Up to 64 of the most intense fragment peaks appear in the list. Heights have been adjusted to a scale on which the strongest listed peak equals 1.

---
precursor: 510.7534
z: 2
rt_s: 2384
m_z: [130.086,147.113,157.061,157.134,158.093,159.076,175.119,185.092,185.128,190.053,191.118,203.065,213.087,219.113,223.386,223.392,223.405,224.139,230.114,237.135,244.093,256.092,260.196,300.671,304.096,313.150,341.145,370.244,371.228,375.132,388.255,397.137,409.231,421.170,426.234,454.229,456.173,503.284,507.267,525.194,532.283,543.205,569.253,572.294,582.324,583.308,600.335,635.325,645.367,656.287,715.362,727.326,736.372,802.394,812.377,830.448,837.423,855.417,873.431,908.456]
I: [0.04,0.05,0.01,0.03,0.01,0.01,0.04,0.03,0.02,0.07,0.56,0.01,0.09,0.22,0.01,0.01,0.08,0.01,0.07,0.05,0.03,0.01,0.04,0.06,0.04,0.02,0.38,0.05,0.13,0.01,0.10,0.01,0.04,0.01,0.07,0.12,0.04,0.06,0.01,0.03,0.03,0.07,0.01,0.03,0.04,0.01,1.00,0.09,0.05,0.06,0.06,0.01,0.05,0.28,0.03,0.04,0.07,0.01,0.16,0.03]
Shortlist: {"FASDPDQLK": "secure"}
Molecular formula: C45H69N11O16
Calculated monoisotopic mass: 1019.4924 Da
Matched intensity: 74%
Source protein: L-ascorbate peroxidase (KK1_003177, A0A151SQ14)
Residues: 94-102
Organism: Cajanus cajan
Residues whose order the peaks leave open: none
Fragment matches:
130.086 → y1-NH3
147.113 → y1
159.076 → internal-AS
185.092 → internal-DP-CO
191.118 → a2
203.065 → internal-SD
213.087 → internal-DP
219.113 → b2
244.093 → internal-DQ
260.196 → y2
300.671 → y5++
341.145 → internal-PDQ
370.244 → y3-H2O
371.228 → y3-NH3
388.255 → y3
421.170 → b4
454.229 → internal-PDQL
456.173 → internal-DPDQ
503.284 → y4
582.324 → y5-H2O
583.308 → y5-NH3
600.335 → y5
715.362 → y6
802.394 → y7
855.417 → y8-H2O
873.431 → y8

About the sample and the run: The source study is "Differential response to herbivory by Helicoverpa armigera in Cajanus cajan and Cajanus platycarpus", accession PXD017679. The sample comes from Cajanus cajan. Experimental condition: material: leaf. The peptides result from digestion with trypsin. The peptides were measured on Q Exactive HF.